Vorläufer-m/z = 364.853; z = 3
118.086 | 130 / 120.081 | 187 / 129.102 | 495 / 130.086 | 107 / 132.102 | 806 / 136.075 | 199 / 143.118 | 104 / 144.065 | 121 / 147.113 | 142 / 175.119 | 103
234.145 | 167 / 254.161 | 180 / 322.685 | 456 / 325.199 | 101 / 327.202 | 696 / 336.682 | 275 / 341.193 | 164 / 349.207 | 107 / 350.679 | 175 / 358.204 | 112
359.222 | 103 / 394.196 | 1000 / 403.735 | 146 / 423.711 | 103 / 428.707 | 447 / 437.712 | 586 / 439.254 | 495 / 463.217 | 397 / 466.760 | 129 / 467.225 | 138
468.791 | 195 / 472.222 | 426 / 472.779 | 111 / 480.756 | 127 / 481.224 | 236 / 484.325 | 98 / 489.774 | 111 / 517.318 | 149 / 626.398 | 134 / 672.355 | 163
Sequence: SPRPPHDSSL
Probability: 99%
PTMs: none; Formula: C46H73N15O16; Explained intensity: 42%; Bonds covered: 5 of 9; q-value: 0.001; Protein: Rotatin (RTTN, Q86VV8); Position in protein: 1589-1598; Organism: Homo sapiens
Interpreted peaks: 132.102: y1+; 254.161: internal-PR; 336.682: b6++; 341.193: b3+; 394.196: b7++; 428.707: b8-H2O++; 437.712: b8++; 472.222: b9-H2O++; 481.224: b9++; 672.355: b6+

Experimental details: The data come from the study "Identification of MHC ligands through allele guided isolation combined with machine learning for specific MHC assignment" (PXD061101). Material from Homo sapiens was analysed. The study tests how the acetonitrile concentration used to elute MHC class I ligands from C18 cartridges changes which ligands are recovered, including modified peptides and allele-specific ligands. Immunoprecipitated MHC eluates from one cell line lysate were split and eluted with 5%, 20%, 35%, 50% acetonitrile or a sequential mix. The data also support a new MHC class I ligand prediction algorithm. Recorded for this sample: strain: LP-1; material: cell line MHC class I immunopeptides; extract: 20% acetonitrile C18 elution. The peptides were analyzed without enzymatic digestion. Data were collected with HCD fragmentation on Q Exactive.